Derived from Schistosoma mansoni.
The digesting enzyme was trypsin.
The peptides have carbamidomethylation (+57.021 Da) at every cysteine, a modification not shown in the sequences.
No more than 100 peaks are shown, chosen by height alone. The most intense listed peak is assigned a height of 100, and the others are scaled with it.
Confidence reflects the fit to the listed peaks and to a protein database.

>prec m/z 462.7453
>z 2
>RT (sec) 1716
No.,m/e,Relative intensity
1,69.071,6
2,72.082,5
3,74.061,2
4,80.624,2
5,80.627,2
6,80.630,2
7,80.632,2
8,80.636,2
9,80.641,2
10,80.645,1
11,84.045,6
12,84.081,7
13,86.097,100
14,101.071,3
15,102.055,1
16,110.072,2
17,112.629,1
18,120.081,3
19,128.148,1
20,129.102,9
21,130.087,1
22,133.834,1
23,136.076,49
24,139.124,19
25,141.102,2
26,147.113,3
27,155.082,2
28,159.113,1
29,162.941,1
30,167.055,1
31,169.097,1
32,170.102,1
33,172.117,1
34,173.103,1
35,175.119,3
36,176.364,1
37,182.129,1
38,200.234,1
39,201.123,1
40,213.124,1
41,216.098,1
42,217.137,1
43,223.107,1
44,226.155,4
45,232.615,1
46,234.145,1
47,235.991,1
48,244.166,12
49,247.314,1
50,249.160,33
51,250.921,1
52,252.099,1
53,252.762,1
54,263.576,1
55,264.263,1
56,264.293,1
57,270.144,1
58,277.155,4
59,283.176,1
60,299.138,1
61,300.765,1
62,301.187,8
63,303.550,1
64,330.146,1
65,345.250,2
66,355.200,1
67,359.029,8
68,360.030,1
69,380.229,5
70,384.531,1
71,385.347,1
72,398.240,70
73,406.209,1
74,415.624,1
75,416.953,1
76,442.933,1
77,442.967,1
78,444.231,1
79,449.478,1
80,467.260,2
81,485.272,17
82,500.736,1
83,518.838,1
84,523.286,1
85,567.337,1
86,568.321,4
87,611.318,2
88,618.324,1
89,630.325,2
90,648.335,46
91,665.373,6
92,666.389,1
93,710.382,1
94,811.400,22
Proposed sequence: IYYSPGPK 99%
Modified residues: none
Calculated monoisotopic mass: 923.4753 Da
Error: +0.8 ppm
Intensity explained: 76%
Bonds covered: 7 of 7
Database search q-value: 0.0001
Species: Schistosoma mansoni
Precursor neutral mass: 923.476 Da
Order not shown by the fragments: none
Assignments:
* 84.081 = K-NH3 immonium
* 86.097 = L/I immonium
* 129.102 = y1-H2O
* 130.087 = y1-NH3
* 136.076 = Y immonium
* 147.113 = y1
* 155.082 = internal-PG
* 226.155 = y2-H2O
* 244.166 = y2
* 249.160 = a2
* 277.155 = b2
* 283.176 = y3-H2O
* 301.187 = y3
* 380.229 = y4-H2O
* 398.240 = y4
* 467.260 = y5-H2O
* 485.272 = y5
* 630.325 = y6-H2O
* 648.335 = y6
* 811.400 = y7